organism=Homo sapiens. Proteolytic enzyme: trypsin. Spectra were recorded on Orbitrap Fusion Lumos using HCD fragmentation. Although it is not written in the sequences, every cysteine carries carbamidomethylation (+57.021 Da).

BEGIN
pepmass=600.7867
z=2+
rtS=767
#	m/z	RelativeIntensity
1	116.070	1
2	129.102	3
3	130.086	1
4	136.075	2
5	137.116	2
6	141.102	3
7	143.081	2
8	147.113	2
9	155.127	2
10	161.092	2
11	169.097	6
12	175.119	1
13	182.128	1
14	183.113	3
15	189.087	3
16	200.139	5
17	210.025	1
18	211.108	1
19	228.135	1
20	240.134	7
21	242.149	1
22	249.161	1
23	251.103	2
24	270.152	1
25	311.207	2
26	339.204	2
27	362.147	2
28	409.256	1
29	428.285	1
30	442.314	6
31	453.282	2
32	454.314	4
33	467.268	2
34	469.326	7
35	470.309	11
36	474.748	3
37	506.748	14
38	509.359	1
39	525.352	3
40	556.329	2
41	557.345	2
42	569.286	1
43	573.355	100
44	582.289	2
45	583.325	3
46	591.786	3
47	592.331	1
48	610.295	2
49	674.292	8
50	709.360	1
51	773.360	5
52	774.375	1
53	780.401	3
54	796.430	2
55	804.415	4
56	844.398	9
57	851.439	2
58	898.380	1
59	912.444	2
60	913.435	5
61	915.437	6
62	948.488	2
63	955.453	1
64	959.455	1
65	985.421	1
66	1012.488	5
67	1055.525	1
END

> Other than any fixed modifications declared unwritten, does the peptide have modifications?
Yes. Modification(s): oxidation on M9 and a heavy SILAC label on K12.

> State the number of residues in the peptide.
Peptide length = 12 residues.

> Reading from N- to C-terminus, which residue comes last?
That is lysine (K).

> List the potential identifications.
STPAAVGAM[Oxidation]EDK[Label:13C(6)15N(2)] - firm

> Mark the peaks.
506.748 (y10++); 844.398 (y8); 674.292 (y6); 240.134 (int. PAA); 915.437 (y9); 1012.488 (y10); 773.360 (y7); 780.401 (y8-CH4SO); 189.087 (b2); 591.786 (prec-H2O++); 474.748 (y10-CH4SO++); 610.295 (y6-CH4SO); 851.439 (y9-CH4SO); 161.092 (a2); 339.204 (int. PAAV); 137.116 (y1-H2O); 948.488 (y10-CH4SO); 155.127 (y1); 242.149 (int. AAV); 228.135 (int. AVG); 270.152 (y2); 709.360 (y7-CH4SO)

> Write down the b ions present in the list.
b2.

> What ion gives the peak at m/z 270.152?
That's y2 at m/z 270.152, in other words the last 2 residues (DK), charge 1+.

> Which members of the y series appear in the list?
y1, y2, y6, y7, y8, y9 and y10.